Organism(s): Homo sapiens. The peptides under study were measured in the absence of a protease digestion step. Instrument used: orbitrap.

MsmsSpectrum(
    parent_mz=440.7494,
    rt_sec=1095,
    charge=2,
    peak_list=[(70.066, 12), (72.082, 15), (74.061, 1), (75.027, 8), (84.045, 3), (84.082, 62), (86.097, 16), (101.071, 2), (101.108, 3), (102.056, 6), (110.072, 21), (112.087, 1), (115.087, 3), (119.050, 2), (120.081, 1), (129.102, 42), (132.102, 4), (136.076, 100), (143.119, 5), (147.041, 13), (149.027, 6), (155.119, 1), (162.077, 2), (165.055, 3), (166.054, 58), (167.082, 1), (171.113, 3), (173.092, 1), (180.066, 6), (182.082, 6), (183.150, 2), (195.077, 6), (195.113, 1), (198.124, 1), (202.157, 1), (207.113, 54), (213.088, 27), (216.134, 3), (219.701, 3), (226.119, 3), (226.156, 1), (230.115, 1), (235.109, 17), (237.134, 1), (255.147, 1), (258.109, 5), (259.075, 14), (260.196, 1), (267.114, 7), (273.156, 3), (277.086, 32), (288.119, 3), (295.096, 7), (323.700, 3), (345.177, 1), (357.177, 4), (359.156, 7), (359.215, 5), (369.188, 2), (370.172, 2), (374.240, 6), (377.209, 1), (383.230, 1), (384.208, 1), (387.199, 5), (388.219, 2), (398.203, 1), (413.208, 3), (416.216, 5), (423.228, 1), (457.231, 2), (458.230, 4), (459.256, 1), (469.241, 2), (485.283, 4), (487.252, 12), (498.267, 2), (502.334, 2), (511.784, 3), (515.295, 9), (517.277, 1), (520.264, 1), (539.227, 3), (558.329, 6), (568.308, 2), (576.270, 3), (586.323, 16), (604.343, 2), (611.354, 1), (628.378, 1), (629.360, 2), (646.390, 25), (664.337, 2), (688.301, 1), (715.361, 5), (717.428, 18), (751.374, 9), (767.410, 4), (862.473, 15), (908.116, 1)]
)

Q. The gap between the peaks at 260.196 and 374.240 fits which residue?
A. The peaks are 114.044 apart, matching asparagine (N) with residue mass 114.043.

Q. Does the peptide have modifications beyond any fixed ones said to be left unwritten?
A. No modification to report.

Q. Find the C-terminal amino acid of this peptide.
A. Leucine or isoleucine, symbol L/I.

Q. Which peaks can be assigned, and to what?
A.
136.076 → Y immonium
84.082 → K-NH3 immonium
207.113 → a2
646.390 → y6
717.428 → y7
235.109 → b2
86.097 → L/I immonium
374.240 → y3
359.215 → y7++
387.199 → internal GSKN
132.102 → y1
323.700 → y6++
101.108 → K immonium
273.156 → internal GSK
629.360 → y6-NH3
502.334 → y4
260.196 → y2
255.147 → internal GSK-H2O
628.378 → y6-H2O

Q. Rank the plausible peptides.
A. YAGSKNKL
Assignment confidence: high

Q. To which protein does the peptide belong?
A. Glia maturation factor beta (GMFB, P60983), residues 104 to 111.

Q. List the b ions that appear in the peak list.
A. b2.

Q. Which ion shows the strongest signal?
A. That's Y immonium at m/z 136.076, in other words the immonium ion of tyrosine.